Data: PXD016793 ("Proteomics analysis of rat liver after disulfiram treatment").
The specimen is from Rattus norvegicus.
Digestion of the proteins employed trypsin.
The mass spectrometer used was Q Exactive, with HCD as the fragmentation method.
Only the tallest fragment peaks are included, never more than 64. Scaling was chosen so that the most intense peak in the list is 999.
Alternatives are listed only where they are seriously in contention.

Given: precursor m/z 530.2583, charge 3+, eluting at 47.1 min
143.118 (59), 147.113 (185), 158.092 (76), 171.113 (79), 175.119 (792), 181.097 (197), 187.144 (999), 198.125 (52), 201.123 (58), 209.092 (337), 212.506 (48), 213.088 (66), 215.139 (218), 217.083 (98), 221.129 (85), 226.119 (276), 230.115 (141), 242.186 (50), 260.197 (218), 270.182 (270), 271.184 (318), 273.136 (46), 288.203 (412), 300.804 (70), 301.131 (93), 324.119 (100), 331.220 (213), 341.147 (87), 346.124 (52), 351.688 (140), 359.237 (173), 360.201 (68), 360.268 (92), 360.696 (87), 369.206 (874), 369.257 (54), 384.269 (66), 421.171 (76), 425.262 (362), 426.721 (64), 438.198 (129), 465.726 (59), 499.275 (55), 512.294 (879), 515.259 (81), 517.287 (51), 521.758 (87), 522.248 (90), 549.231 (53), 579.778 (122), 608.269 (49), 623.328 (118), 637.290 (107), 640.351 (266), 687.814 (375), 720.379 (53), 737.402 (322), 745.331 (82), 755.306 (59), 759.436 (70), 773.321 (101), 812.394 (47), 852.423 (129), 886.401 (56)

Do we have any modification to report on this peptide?
Negative.

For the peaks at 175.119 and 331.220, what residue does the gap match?
Observed difference: 156.101. Matching residue: arginine (R). Residue mass: 156.101.

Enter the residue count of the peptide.
It contains 14 residues.

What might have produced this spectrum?
TLTDEVNSPDADRR
Reliability: confident

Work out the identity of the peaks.
158.092 = y1-NH3 | 175.119 = y1 | 187.144 = a2 | 215.139 = b2 | 331.220 = y2 | 346.124 = int TDE | 465.726 = y8++ | 499.275 = y4-H2O | 515.259 = y9++ | 517.287 = y4 | 579.778 = y10++ | 637.290 = y11++ | 687.814 = y12++

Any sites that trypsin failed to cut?
Count: 1. Location: after R13.

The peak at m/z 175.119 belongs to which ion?
The ion at m/z 175.119 is y1, corresponding to the last residue (R), charge 1+.

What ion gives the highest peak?
The signal at m/z 187.144 is annotated a2: the first 2 residues (TL), charge 1+, minus CO.